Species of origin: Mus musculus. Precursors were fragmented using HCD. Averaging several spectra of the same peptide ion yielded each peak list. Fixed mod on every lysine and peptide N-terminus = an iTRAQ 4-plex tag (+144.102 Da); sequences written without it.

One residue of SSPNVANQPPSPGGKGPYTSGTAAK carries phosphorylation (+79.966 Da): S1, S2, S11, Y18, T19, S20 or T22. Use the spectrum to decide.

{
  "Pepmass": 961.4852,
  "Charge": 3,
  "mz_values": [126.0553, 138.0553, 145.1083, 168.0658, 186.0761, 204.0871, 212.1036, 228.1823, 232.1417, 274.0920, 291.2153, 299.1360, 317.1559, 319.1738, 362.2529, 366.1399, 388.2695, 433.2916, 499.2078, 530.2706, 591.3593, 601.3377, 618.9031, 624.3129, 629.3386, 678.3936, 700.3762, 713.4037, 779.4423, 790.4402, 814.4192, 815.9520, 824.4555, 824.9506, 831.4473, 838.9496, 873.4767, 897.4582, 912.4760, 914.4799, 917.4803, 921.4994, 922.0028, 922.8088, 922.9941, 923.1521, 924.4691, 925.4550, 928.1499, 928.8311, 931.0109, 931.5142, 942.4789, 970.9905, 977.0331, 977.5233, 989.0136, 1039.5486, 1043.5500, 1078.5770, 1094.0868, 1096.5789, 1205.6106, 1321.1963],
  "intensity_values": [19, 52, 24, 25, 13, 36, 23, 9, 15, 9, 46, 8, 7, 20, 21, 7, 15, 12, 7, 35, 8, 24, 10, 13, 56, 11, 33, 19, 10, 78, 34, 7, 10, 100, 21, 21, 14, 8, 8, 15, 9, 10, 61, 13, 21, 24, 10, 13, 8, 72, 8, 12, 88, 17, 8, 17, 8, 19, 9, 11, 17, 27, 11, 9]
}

Modified at S11: SSPNVANQPPS[Phospho]PGGKGPYTSGTAAK. The site that agrees with y12++ at 713.4037, y14++ at 790.4402 and y10 at 1096.5789 is S11 and not Y18. y12++ at 713.4037, y14++ at 790.4402 and y10 at 1096.5789: consistent with S11, not with T19. Ion(s) b4 at 530.2706, b5 at 629.3386 and b7 at 814.4192: match for S11, no match for S2.

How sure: very strong, 98%
Peaks accounted for:
145.1083 whole tag
212.1036 internal PN
232.1417 b1
291.2153 y1
299.1360 internal SPN
319.1738 b2
362.2529 y2
433.2916 y3
530.2706 b4
591.3593 y5
601.3377 a5
624.3129 internal PNVANQ
629.3386 b5
678.3936 y6
700.3762 b6
713.4037 y12++
779.4423 y7
790.4402 y14++
814.4192 b7
824.9506 y15-H3PO4++
914.4799 a8
924.4691 b8-H2O
925.4550 b8-NH3
928.8311 parent-H3PO4+++
942.4789 b8
1078.5770 y10-H2O
1096.5789 y10
1205.6106 b11-H3PO4